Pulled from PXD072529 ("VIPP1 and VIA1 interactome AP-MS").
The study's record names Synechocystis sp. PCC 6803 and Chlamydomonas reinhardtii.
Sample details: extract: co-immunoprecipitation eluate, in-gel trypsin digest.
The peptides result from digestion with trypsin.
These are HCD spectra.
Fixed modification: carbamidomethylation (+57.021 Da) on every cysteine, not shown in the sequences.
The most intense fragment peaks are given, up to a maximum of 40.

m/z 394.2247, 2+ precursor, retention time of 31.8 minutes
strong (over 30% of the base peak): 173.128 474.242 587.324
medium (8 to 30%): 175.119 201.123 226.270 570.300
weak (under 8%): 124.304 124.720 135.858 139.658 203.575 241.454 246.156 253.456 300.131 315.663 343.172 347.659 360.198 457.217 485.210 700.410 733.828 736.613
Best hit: SLLNNAR (prob. 0.99)
Elemental formula: C32H58N12O11 | Theoretical neutral mass: 786.4348 Da | Share of listed intensity explained: 84% | Bond coverage: 6 of 6 | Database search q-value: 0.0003 | Order not fixed by the main ion series: none
Ion assignments: a2 (173.128); y1 (175.119); b2 (201.123); y2 (246.156); NNA internal (300.131); y3-NH3 (343.172); y3 (360.198); y4-NH3 (457.217); y4 (474.242); y5-NH3 (570.300); y5 (587.324); y6 (700.410)